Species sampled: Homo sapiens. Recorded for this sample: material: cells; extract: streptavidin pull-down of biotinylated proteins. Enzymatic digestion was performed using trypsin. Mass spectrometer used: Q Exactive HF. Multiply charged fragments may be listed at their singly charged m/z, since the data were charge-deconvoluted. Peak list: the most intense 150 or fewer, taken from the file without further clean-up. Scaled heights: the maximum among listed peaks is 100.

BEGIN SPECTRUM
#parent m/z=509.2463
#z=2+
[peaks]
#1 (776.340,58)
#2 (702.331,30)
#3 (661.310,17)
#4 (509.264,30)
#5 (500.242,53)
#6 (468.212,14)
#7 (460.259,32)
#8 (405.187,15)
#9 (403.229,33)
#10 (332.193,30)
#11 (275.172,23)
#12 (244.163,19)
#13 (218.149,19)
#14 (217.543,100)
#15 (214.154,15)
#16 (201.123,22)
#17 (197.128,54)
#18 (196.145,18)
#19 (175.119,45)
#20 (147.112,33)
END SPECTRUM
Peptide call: QLDEEAGGAK (0.99)
Mods: none
Calculated monoisotopic mass: 1016.4775 Da
Error: +0.6 ppm
Protein's organism: Homo sapiens
What each peak is: y1 = 147.112, y2-NH3 = 201.123, a2 = 214.154, y2 = 218.149, y3 = 275.172, y4 = 332.193, y5 = 403.229, b4-H2O = 468.212, prec-H2O 2+ = 500.242, y7 = 661.310, y8 = 776.340